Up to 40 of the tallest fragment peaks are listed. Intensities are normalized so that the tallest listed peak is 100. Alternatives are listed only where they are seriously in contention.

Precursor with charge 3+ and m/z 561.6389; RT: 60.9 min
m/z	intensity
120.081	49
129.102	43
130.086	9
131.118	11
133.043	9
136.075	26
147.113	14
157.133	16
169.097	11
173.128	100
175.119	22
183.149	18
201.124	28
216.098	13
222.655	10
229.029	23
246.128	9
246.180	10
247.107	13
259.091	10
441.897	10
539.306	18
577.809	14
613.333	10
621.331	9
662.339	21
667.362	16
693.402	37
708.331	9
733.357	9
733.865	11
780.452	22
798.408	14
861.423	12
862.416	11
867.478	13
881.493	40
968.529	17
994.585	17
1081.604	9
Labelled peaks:
175.119  y1 +R
780.452  y6
867.478  y7 +S
968.529  y8 +T
1081.604  y9 +L
798.408  b7-H2O
246.128  a2
133.043  imm C(cam)
Top hit: LC[+57.0215]SQLLTSHQNLLR
Confidence: 0.90
Molecular formula: C71H123N23O22S; Theoretical neutral mass: 1681.8934 Da; Source protein: Nesprin-1 (SYNE1, Q8NF91); Location: 2597-2610; Taxon: Homo sapiens; Order taken from the database: L1-L5, H9-L13
Probably co-isolated: SIEEAC[+57.0215]LTLQHLNR, charge 3, m/z 561.95; its peaks: b2 201.124, y4 539.306, y5 667.362, y7 881.493, y8 994.585

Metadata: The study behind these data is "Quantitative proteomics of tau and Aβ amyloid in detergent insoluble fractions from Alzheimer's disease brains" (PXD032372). The material is from Homo sapiens. Conditions of this sample: material: frontal cortex; clinical group: Alzheimer's disease. Peptides were generated by digestion with trypsin. The instrument in this experiment was Orbitrap Eclipse; ions were fragmented by HCD.